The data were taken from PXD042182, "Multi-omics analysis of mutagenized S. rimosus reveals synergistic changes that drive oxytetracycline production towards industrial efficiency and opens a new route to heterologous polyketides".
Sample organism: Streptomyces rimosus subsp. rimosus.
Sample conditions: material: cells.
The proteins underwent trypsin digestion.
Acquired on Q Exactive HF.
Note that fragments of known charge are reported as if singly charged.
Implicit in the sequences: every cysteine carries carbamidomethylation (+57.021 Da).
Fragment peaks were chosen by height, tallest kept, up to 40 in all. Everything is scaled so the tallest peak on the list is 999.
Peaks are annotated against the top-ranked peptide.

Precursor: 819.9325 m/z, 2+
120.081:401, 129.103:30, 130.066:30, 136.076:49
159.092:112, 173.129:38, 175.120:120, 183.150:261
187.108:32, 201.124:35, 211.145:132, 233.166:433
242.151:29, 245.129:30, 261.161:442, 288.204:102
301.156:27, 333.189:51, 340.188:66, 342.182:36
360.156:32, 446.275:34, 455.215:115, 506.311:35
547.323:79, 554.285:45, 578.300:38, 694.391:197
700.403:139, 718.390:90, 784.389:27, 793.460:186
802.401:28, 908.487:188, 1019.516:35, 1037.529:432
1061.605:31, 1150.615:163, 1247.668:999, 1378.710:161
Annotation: 175.120 is y1, 333.189 is y3, 446.275 is y4, 547.323 is y5, 694.391 is y6, 793.460 is y7, 908.487 is y8, 1037.529 is y9, 1150.615 is y10, 1247.668 is y11, 1378.710 is y12, 261.161 is b2, 1019.516 is y9-H2O, 233.166 is a2, 183.150 is int PI-CO, 211.145 is int PI, 340.188 is int PIE, 455.215 is int PIED, 554.285 is int PIEDV, 120.081 is F immonium
Best candidate: FLMPIEDVFTITGR (almost certain, 99%)
Modifications: none
Elemental formula: C76H119N17O21S
Calculated mass: 1637.8487 Da
Intensity explained: 82%
Protein: Elongation factor Tu (tuf2, A0ABY3Z539)
Protein positions: 213-226
Protein's organism: Streptomyces rimosus
Termini: one end was not made by the enzyme
Order not fixed by the main ion series: F1-L2, T12-G13